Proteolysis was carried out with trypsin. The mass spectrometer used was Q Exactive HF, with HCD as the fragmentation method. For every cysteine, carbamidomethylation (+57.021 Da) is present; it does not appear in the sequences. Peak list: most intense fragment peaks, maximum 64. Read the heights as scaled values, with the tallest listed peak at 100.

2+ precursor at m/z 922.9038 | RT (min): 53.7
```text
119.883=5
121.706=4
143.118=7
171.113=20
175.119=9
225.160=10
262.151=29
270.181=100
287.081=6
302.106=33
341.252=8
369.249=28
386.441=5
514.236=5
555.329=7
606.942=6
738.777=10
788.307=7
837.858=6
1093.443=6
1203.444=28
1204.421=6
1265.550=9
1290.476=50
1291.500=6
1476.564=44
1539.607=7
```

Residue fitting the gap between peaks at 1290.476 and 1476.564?
Subtraction gives 186.088, which matches the residue mass of tryptophan (W) (186.079).

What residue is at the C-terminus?
R (arginine).

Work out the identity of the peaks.
175.119  y1
262.151  y2
514.236  y4
1203.444  y10
1290.476  y11
1476.564  y12
738.777  y12^2
171.113  b2
270.181  b3
369.249  b4
555.329  b5
143.118  a2
341.252  a4

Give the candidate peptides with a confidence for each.
GIVVWSGNDDQCHDSR
Assignment confidence: firm, 99%

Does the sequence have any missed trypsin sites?
It has none.

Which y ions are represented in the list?
y1, y2, y4, y10, y11 and y12.

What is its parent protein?
4-hydroxy-tetrahydrodipicolinate synthase 1, chloroplastic (DHDPS1, Q9LZX6), residues 237 to 252 (not unique: other genes encoding it, 3).